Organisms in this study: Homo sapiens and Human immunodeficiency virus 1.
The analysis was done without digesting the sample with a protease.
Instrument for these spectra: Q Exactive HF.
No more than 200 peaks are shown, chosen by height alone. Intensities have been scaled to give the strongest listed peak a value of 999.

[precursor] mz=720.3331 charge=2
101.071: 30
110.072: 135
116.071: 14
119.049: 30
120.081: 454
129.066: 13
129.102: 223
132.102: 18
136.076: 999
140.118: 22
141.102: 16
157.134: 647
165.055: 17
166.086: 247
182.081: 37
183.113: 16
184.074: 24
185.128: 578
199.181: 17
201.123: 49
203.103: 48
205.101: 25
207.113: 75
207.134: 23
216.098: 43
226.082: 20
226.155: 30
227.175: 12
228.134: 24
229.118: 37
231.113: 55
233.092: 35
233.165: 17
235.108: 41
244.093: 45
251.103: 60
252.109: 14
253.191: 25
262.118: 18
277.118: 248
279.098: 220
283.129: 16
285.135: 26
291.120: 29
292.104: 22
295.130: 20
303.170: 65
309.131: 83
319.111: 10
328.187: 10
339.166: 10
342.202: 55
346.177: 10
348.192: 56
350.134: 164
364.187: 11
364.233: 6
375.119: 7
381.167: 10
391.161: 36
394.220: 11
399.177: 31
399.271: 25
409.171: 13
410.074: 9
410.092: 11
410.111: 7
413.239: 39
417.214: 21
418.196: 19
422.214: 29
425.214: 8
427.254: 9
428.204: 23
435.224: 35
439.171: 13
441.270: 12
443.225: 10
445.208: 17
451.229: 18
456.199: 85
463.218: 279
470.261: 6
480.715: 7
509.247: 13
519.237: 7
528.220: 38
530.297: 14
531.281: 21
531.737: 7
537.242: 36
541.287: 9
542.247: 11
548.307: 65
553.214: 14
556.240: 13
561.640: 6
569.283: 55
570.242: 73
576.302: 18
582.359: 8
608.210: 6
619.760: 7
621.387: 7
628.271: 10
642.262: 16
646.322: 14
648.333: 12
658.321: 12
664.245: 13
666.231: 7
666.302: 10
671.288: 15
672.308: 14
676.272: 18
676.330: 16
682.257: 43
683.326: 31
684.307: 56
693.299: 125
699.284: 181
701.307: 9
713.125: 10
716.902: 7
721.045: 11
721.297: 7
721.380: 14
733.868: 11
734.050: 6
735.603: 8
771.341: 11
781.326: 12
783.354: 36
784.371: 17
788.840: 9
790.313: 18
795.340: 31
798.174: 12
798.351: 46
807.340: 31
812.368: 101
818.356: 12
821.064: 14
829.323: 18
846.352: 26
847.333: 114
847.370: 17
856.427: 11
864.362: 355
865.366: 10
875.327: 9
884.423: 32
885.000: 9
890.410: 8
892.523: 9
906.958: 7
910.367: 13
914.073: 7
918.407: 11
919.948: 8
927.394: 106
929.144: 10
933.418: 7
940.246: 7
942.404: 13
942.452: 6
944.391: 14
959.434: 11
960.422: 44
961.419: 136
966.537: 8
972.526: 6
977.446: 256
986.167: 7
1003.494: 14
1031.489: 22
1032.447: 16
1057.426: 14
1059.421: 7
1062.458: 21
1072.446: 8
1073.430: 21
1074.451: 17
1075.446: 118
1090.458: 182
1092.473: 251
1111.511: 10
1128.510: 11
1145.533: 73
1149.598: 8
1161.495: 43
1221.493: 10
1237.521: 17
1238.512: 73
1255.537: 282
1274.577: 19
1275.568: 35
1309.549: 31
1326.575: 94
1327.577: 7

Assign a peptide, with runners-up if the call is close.
LAYDIGNHFNEF - 0.99

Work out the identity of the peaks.
110.07: immonium H | 120.08: immonium F | 136.08: immonium Y | 157.13: a2 | 166.09: y1 | 185.13: b2 | 201.12: internal-DI-CO | 207.11: internal-AY-CO | 216.10: internal-NE-CO | 226.08: internal-NE-H2O | 229.12: internal-DI | 235.11: internal-AY | 244.09: internal-NE | 251.10: internal-YD-CO | 252.11: internal-NH | 262.12: internal-FN | 277.12: y2-H2O | 279.10: internal-YD | 285.14: internal-HF | 295.13: y2 | 309.13: internal-GNH | 348.19: b3 | 350.13: internal-AYD | 391.16: y3-H2O | 399.18: internal-NHF | 409.17: y3 | 422.21: internal-IGNH | 435.22: a4 | 445.21: b4-H2O | 456.20: internal-GNHF | 463.22: b4 | 480.72: y8-NH3++ | 528.22: internal-HFNE | 548.31: a5 | 556.24: y4 | 576.30: b5 | 619.76: y10-NH3++ | 628.27: y10++ | 676.27: y5-NH3 | 693.30: y5 | 790.31: y6-NH3 | 807.34: y6 | 846.35: y7-H2O | 847.33: y7-NH3 | 856.43: a8 | 864.36: y7 | 865.37: y7 13C | 884.42: b8 | 959.43: y8-H2O | 960.42: y8-NH3 | 977.45: y8 | 1003.49: a9 | 1031.49: b9 | 1075.45: y9-NH3 | 1092.47: y9 | 1128.51: b10-NH3 | 1145.53: b10 | 1237.52: y10-H2O | 1238.51: y10-NH3 | 1255.54: y10 | 1274.58: b11 | 1309.55: y11-NH3 | 1326.58: y11 | 1327.58: y11 13C